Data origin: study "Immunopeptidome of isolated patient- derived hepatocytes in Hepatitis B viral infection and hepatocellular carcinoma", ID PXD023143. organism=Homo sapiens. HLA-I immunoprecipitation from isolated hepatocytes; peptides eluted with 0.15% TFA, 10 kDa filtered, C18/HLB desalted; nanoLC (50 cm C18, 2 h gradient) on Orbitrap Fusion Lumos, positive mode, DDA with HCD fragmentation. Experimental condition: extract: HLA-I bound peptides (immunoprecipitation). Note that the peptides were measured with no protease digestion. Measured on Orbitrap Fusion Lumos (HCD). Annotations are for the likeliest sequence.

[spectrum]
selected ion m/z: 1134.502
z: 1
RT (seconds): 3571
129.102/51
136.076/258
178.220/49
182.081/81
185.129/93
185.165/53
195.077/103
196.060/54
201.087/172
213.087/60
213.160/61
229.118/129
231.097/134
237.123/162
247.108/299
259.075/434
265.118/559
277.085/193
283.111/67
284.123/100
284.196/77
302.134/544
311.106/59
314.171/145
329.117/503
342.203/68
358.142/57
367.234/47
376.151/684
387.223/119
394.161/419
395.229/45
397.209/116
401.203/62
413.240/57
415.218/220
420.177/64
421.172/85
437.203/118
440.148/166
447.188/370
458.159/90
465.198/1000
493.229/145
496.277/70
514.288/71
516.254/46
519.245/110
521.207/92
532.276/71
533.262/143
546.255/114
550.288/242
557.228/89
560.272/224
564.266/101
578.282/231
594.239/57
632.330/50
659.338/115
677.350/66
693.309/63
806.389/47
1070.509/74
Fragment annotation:
| m/z | ion |
|---|---|
| 182.08 | y1 |
| 329.12 | y2 |
| 458.16 | y3 |
| 557.23 | y4 |
| 265.12 | b2 |
| 394.16 | b3 |
| 465.20 | b4 |
| 578.28 | b5 |
| 677.35 | b6 |
| 806.39 | b7 |
| 311.11 | y2-H2O |
| 440.15 | y3-H2O |
| 493.23 | y4-CH4SO |
| 447.19 | b4-H2O |
| 560.27 | b5-H2O |
| 659.34 | b6-H2O |
| 237.12 | a2 |
| 437.20 | a4 |
| 550.29 | a5 |
| 1070.51 | p-CH4SO |
| 185.13 | int. AI |
| 185.17 | int. IV-CO |
| 201.09 | int. EA |
| 213.09 | int. TE-H2O |
| 213.16 | int. IV |
| 229.12 | int. VE |
| 231.10 | int. TE |
| 259.08 | int. EM[Oxidation]-H2O |
| 277.09 | int. EM[Oxidation] |
| 284.12 | int. TEA-H2O |
| 284.20 | int. AIV |
| 302.13 | int. TEA |
| 314.17 | int. EAI |
| 342.20 | int. IVE |
| 358.14 | int. VEM[Oxidation]-H2O |
| 376.15 | int. VEM[Oxidation] |
| 413.24 | int. EAIV |
| 415.22 | int. TEAI |
| 136.08 | imm. Y |
Leading candidate: YTEAIVEM[Oxidation]Y (99%)
Chemical formula: C51H75N9O18S
Calculated monoisotopic mass: 1133.4951 Da
Explained intensity: 79%
Species: Homo sapiens